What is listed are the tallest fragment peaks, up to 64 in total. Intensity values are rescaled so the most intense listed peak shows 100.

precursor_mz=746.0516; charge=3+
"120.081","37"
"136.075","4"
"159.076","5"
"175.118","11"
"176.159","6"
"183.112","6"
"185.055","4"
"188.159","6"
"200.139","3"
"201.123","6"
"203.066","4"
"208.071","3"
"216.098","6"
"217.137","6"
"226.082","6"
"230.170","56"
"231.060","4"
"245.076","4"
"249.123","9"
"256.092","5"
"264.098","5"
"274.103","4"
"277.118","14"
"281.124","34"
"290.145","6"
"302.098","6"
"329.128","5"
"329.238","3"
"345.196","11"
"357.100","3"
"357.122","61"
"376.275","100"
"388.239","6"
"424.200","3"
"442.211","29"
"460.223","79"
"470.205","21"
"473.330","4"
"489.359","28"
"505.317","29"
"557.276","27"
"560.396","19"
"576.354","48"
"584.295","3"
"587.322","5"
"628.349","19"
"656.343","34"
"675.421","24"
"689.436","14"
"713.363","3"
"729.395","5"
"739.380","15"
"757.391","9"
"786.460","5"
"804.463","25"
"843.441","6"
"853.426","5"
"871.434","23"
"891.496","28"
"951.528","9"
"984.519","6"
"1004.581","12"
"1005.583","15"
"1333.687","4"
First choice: [TMT6plex]-DDPVTNLN[Deamidated]N[Deamidated]AFEVAEK[TMT6plex]
ID confidence: 90%
Formula: C92[13C]8H156N20[15N]2O35
Precursor error: +0.8 ppm
Matched intensity: 65%
Bond coverage: 13 of 15
From protein: Alpha-actinin-4 (ACTN4, O43707)
Location: 218-233
Stretches of unproven order: N8-A10
Labelled peaks: 376.275 (y1+), 460.223 (b2+), 230.170 (whole tag), 576.354 (y3+), 120.081 (Imm-F), 656.343 (b4+), 505.317 (y2+), 442.211 (b2-H2O+), 557.276 (b3+), 804.463 (y5+), 675.421 (y4+), 871.434 (b6+), 628.349 (a4+), 739.380 (b5-H2O+), 277.118 (FE internal), 345.196 (b1+), 951.528 (y6+), 757.391 (b5+), 249.123 (FE-CO internal), 216.098 (TN internal), 843.441 (a6+), 201.123 (VT internal), 984.519 (b7+), 302.098 (N[Deamidated]N[Deamidated]A internal), 183.112 (VT-H2O internal), 853.426 (b6-H2O+), 786.460 (y5-H2O+), 729.395 (a5+), 203.066 (N[Deamidated]N[Deamidated]-CO internal), 231.060 (N[Deamidated]N[Deamidated] internal)

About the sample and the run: Sampled organism(s): Homo sapiens. Conditions of this sample: strain: KKU-213; material: biliary tract cancer cells; extract: whole proteome. Proteins were digested with trypsin. Mass spectrometer used: Q Exactive.